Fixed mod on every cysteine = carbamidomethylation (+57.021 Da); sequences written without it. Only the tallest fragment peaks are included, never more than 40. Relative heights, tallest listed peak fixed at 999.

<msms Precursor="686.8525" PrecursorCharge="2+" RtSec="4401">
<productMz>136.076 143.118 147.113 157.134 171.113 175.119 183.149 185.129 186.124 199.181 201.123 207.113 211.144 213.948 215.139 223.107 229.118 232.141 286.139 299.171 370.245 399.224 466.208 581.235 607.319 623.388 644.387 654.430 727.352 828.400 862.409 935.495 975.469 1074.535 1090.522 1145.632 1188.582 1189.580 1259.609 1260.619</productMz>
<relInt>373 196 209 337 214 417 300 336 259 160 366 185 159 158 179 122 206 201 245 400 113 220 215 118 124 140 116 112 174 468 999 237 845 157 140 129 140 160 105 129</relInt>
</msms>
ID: IANVFTNAFRYG (confidence 0.99)
Modifications: none
Formula: C64H93N17O17
Calculated mass: 1371.6935 Da
Precursor error: -2.2 ppm
Specificity: one end was not made by the enzyme
Identified fragments: y6 at 727.352, y7 at 828.400, y8 at 975.469, y9 at 1074.535, y10 at 1188.582, y11 at 1259.609, b2 at 185.129, b3 at 299.171, a2 at 157.134, imm Y at 136.076, y10 iso1 at 1189.580, y11 iso1 at 1260.619

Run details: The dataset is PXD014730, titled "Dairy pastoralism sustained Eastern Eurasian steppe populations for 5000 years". Biological source: Homo sapiens. Recorded for this sample: material: dental calculus; extract: demineralized, SP3 protein extraction. Enzymatic digestion was performed using trypsin. Instrument of acquisition: Q Exactive.